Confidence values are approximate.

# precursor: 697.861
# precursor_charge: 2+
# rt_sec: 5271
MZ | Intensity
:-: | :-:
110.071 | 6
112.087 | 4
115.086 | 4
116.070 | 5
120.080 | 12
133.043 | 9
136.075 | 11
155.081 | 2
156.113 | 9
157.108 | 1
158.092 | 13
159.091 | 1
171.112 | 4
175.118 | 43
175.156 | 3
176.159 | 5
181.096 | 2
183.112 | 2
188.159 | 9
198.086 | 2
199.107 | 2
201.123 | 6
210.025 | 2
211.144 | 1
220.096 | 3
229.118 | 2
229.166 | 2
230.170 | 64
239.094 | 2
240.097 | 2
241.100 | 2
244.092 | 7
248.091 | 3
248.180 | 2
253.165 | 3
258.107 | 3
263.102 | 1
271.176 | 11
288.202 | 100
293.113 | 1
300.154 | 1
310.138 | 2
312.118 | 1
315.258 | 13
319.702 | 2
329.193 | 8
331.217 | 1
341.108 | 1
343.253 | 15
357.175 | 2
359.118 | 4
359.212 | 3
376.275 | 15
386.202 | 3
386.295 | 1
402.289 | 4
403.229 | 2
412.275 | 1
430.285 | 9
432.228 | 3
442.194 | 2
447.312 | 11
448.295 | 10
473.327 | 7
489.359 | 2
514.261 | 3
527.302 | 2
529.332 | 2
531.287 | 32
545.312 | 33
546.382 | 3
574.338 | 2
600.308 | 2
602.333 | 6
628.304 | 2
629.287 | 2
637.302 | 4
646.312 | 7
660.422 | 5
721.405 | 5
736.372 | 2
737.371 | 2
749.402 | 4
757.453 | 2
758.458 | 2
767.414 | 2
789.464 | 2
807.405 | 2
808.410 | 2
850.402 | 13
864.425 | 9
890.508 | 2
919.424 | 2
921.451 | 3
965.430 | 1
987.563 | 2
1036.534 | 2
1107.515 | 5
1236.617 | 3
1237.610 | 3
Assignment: (tmt)-LSDGDMTSALR
Probability: 99%
Mods: a TMT 6/10/11-plex tag on the N-terminus | Molecular formula: C54[13C]4H100N15[15N]O21S | Intensity explained: 52% | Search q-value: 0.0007 | Residues whose order the peaks leave open: D5-A9
Annotated peaks:
y2 288.202
tag ion 230.170
y1 175.118
b3 545.312
b1 343.253
a1 315.258
y1-NH3 158.092
y8 850.402
y2-NH3 271.176
b2 430.285
b4 602.333
b9 1107.515
immonium R-NH3 112.087
a2 402.289
a4 574.338
b3-H2O 527.302
b2-H2O 412.275
y1-H2O 157.108
y9 965.430

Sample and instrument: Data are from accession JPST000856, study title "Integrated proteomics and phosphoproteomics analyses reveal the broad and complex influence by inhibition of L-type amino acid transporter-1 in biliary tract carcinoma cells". The sample derives from Homo sapiens. The sample: strain: KKU-213; material: biliary tract cancer cells; extract: whole proteome. The peptides result from digestion with trypsin. Acquired on Q Exactive.